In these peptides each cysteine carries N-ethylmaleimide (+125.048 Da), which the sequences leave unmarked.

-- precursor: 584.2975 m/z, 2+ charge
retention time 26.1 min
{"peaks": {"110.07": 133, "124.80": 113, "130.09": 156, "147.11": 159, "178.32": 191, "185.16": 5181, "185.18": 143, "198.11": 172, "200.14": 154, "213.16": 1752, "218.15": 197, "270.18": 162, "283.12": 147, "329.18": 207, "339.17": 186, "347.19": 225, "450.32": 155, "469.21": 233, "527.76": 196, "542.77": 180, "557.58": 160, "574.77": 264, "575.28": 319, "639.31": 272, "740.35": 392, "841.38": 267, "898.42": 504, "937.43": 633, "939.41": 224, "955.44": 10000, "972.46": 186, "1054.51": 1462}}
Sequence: IVGGTTYEEAK (0.99)
Modifications: none | Formula: C51H82N12O19 | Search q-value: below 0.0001 | Measured neutral mass: 1166.580 Da | Residues the ladder does not order: Y7-E8
Peak identities:
130.09,y1-17
147.11,y1
185.16,a2
200.14,y2-18
213.16,b2
218.15,y2
270.18,b3
329.18,y3-18
347.19,y3
469.21,y9-18(2+)
527.76,y10(2+)
639.31,y5
740.35,y6
841.38,y7
898.42,y8
937.43,y9-18
955.44,y9
1054.51,y10

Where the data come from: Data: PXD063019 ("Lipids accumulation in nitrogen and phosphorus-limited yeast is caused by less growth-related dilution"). Organisms in this study: Yarrowia lipolytica and Rhodotorula toruloides. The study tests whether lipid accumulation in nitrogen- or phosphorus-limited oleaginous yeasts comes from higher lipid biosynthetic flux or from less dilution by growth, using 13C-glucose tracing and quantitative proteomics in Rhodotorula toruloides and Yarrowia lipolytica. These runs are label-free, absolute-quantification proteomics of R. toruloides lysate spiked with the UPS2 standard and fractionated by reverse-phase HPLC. Protease used: trypsin. The data were collected using HCD fragmentation.